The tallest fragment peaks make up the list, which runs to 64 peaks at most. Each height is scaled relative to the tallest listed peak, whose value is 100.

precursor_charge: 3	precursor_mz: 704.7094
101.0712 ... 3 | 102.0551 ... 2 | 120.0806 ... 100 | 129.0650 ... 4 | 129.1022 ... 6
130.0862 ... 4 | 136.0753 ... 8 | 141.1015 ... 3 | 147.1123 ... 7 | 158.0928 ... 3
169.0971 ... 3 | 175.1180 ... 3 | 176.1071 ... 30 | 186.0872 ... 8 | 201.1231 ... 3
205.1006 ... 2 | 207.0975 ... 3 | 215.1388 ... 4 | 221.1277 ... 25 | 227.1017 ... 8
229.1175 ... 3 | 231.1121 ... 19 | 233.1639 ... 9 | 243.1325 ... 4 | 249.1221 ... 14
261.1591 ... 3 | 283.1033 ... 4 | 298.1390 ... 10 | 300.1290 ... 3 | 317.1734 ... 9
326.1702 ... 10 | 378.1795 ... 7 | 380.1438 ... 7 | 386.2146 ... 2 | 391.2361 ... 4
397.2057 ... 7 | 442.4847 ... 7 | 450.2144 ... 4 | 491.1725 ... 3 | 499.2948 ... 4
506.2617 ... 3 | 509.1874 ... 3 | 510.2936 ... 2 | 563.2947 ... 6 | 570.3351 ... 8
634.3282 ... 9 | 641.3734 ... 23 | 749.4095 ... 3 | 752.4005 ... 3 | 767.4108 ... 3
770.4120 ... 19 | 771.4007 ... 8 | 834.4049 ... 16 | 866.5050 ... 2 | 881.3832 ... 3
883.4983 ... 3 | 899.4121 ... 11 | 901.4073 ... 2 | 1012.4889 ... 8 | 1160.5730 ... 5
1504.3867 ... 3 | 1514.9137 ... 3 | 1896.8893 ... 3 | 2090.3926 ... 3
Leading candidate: APEVIGSLVGQNLEAALM[Oxidation]QR [very likely, 90%]
Mods: oxidation on M18 | Precursor error: +0.9 ppm | Share of listed intensity explained: 26% | Cleavages seen: 10 of 19 | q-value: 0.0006 | Source protein: Hexokinase (HMPREF9195_01356, A0AA87TEV2) | Residues: 161-180 | Measured neutral mass: 2111.106 Da
Annotated peaks: 175.1180 -> y(1), 450.2144 -> y(3), 563.2947 -> y(4), 634.3282 -> y(5), 834.4049 -> y(7), 169.0971 -> b(2), 298.1390 -> b(3), 397.2057 -> b(4), 510.2936 -> b(5), 866.5050 -> b(9), 158.0928 -> y(1)-NH3, 386.2146 -> y(3)-CH4SO, 499.2948 -> y(4)-CH4SO, 570.3351 -> y(5)-CH4SO, 641.3734 -> y(6)-CH4SO, 770.4120 -> y(7)-CH4SO, 883.4983 -> y(8)-CH4SO, 749.4095 -> b(8)-H2O, 141.1015 -> a(2), 101.0712 -> Q immonium, 102.0551 -> E immonium

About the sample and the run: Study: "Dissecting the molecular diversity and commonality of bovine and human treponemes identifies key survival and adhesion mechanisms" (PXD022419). Recorded for this sample: material: cell pellet. Proteolytic enzyme: trypsin. Spectrometer: Q Exactive.